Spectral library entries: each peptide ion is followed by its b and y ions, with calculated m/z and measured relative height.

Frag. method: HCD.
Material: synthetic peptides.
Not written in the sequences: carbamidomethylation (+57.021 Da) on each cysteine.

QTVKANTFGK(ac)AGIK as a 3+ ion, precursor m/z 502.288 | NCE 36
147.113: 230 [y1]
230.114: 10 [b2]
260.197: 70 [y2]
279.684: 10 [y5++]
317.218: 210 [y3]
381.729: 30 [y7++]
388.255: 390 [y4]
528.314: 10 [b5]
558.361: 120 [y5]
588.840: 50 [y11++]
615.382: 1000 [y6]
762.451: 310 [y7]
863.499: 70 [y8]
947.495: 40 [b9]
977.541: 50 [y9]
1048.579: 110 [y10]
1176.674: 10 [y11]

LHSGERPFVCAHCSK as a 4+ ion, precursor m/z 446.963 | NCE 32
147.113: 200 [y1]
234.145: 146 [y2]
251.150: 964 [b2]
266.121: 255 [y4++]
301.639: 36 [y5++]
338.182: 73 [b3]
340.677: 36 [b6++]
381.655: 146 [y6++]
394.175: 618 [y3]
421.202: 36 [y10+++]
431.189: 73 [y7++]
462.738: 91 [b8++]
483.224: 182 [y12+++]
512.234: 1000 [y13+++]
531.234: 473 [y4]
546.914: 91 [b14+++]
553.250: 200 [y9++]
557.921: 545 [y14+++]
602.271: 400 [y5]
631.300: 127 [y10++]
695.821: 127 [y11++]
696.336: 73 [b12++]
724.332: 309 [y12++]
762.302: 418 [y6]
767.848: 291 [y13++]
861.371: 91 [y7]

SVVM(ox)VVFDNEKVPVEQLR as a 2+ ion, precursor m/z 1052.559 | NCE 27
175.119: 169 [y1]
286.176: 51 [b3]
416.262: 68 [y3]
433.212: 186 [b4]
532.280: 203 [b5]
545.304: 85 [y4]
631.348: 85 [b6]
741.425: 1000 [y6]
778.417: 68 [b7]
786.923: 34 [y13++]
836.457: 102 [y14++]
840.494: 153 [y7]
909.975: 119 [y15++]
959.509: 136 [y16++]
968.589: 136 [y8]
1097.631: 51 [y9]
1136.529: 51 [b10]
1211.674: 186 [y10]
1326.701: 136 [y11]
1363.693: 271 [b12]
1473.770: 390 [y12]
1572.838: 220 [y13]
1671.906: 51 [y14]
1929.999: 68 [b17]

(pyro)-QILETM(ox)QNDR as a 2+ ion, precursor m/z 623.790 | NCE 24
175.119: 80 [y1]
225.123: 20 [b2]
290.146: 100 [y2]
338.207: 480 [b3]
340.145: 30 [y5++]
390.669: 190 [y6++]
404.189: 190 [y3]
455.190: 240 [y7++]
467.250: 180 [b4]
511.732: 660 [y8++]
532.247: 330 [y4]
568.298: 110 [b5]
679.283: 400 [y5]
715.333: 20 [b6]
780.331: 1000 [y6]
843.392: 10 [b7]
909.373: 370 [y7]
957.435: 20 [b8]
1022.457: 30 [y8]

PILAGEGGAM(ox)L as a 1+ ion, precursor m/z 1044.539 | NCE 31
211.144: 1000 [b2]
279.137: 920 [y2]
324.228: 1000 [b3]
350.174: 220 [y3]
395.265: 580 [b4]
407.196: 140 [y4]
452.287: 370 [b5]
464.217: 470 [y5]
581.329: 940 [b6]
593.260: 90 [y6]
638.351: 270 [b7]
650.281: 740 [y7]
695.372: 370 [b8]
721.319: 550 [y8]
766.409: 950 [b9]
834.403: 370 [y9]
913.445: 380 [b10]

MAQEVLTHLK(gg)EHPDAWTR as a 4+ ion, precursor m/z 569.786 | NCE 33
175.119: 130 [y1]
203.085: 310 [b2]
276.167: 30 [y2]
331.143: 110 [b3]
373.185: 520 [y6++]
441.714: 110 [y7++]
460.186: 60 [b4]
462.246: 60 [y3]
501.920: 240 [y11+++]
533.283: 450 [y4]
535.602: 220 [y12+++]
573.297: 270 [y13+++]
606.320: 240 [y14+++]
627.305: 260 [y9++]
648.310: 270 [y5]
649.334: 300 [y15+++]
683.847: 540 [y10++]
692.020: 150 [y16+++]
715.699: 410 [y17+++]
745.363: 1000 [y6]
752.376: 680 [y11++]
802.900: 780 [y12++]
859.442: 620 [y13++]
882.422: 200 [y7]
908.976: 310 [y14++]
973.498: 550 [y15++]
1011.464: 170 [y8]
1253.602: 100 [y9]
1366.686: 80 [y10]

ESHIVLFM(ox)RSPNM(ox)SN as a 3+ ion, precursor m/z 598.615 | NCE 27
133.061: 840 [y1]
220.093: 620 [y2]
283.650: 10 [b5++]
340.192: 20 [b6++]
354.141: 340 [b3]
367.128: 120 [y3]
413.727: 30 [b7++]
467.225: 340 [b4]
481.171: 20 [y4]
487.244: 40 [b8++]
558.234: 20 [y9++]
565.295: 280 [b9++]
566.293: 390 [b5]
578.224: 120 [y5]
608.811: 350 [b10++]
614.776: 10 [y10++]
657.337: 50 [b11++]
665.256: 60 [y6]
679.377: 260 [b6]
714.359: 1000 [b12++]
787.876: 550 [b13++]
821.357: 60 [y7]
826.446: 90 [b7]
831.392: 260 [b14++]
968.392: 40 [y8]
973.481: 30 [b8]
1115.461: 10 [y9]
1129.582: 10 [b9]
1216.614: 40 [b10]